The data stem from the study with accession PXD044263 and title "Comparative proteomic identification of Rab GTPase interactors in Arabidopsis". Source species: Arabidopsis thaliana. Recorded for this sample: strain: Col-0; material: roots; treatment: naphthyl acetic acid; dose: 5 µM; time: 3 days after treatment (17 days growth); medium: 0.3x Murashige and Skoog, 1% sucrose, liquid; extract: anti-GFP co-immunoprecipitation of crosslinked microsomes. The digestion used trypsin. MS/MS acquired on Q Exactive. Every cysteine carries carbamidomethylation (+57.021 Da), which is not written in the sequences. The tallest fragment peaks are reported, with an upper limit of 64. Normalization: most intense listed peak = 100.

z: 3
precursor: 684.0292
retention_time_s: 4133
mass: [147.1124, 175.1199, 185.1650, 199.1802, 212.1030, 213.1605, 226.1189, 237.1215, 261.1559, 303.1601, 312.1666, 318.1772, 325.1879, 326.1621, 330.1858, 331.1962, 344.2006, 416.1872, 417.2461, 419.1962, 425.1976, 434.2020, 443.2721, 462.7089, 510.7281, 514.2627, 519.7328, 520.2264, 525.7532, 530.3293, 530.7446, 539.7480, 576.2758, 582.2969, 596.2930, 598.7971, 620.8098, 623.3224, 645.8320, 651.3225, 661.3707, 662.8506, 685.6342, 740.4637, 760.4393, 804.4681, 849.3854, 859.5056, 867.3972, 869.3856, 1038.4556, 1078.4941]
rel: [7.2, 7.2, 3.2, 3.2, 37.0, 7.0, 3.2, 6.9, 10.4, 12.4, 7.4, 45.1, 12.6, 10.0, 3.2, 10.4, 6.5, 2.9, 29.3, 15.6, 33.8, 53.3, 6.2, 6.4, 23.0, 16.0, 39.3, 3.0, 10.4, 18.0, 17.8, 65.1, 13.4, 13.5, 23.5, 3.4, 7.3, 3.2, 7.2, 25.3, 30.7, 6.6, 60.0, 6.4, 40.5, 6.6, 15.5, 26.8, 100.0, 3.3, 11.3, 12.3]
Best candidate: ELRDHTDPNIVVMLVGNK
Estimated probability: 99%
Modifications: none | Theoretical neutral mass: 2049.0677 Da | Cleavages seen: 12 of 17 | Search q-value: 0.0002 | Organism: Arabidopsis thaliana | Measured neutral mass: 2049.066 Da | Order taken from the database: E1-D4, T6-D7, P8-N9
Fragment assignments: 867.3972 b7; 539.7480 b9++; 434.2020 b7++; 318.1772 y3; 760.4393 y7; 212.1030 internal PN; 425.1976 b7-H2O++; 661.3707 y6; 417.2461 y4; 859.5056 y8; 651.3225 b5; 596.2930 b10++; 530.3293 y5; 530.7446 b9-H2O++; 514.2627 b4; 849.3854 b7-H2O; 325.1879 internal PNI; 1078.4941 b9; 261.1559 y2; 326.1621 b5++; 645.8320 b11++; 147.1124 y1; 213.1605 internal IV; 344.2006 internal VML; 443.2721 internal IVVM; 185.1650 internal IV-CO; 330.1858 internal VVM; 623.3224 a5